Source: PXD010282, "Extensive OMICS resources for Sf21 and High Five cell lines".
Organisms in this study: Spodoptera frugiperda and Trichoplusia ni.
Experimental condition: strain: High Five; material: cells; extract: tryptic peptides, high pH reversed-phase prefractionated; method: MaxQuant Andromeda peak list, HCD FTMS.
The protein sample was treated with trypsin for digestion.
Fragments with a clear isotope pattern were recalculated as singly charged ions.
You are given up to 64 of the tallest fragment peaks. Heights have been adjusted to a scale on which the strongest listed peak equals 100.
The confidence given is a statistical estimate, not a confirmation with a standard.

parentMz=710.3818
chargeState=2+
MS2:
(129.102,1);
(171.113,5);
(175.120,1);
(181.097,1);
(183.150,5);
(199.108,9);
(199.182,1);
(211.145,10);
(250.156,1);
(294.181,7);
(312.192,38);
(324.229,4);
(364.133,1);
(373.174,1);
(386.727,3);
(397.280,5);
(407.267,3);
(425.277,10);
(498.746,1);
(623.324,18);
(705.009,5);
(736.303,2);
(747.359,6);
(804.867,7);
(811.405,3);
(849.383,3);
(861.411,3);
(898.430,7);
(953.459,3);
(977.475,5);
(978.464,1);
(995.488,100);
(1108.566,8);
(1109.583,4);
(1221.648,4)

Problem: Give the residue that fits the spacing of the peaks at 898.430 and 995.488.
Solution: The difference is 97.058, which corresponds to proline (P), residue mass 97.053.

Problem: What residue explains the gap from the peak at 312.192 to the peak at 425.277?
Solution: The peaks are 113.085 apart, matching leucine or isoleucine (L/I) with residue mass 113.084.

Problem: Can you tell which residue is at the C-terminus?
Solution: The residue is lysine (K).

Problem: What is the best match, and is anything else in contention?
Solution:
* TPLLPSTSPYCLK	0.99

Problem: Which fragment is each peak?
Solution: y5 at 623.324; y7 at 811.405; y8 at 898.430; y9 at 995.488; y10 at 1108.566; y11 at 1221.648; b2 at 199.108; b3 at 312.192; b4 at 425.277; y1-18 at 129.102; y9-18 at 977.475; y9-17 at 978.464; b2-18 at 181.097; b3-18 at 294.181; b4-18 at 407.267; a2 at 171.113; a4 at 397.280; internal PL-28 at 183.150; internal PL at 211.145; internal PLL at 324.229; internal PYC at 364.133; internal PSTS at 373.174

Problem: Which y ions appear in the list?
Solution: y5, y7, y8, y9, y10 and y11.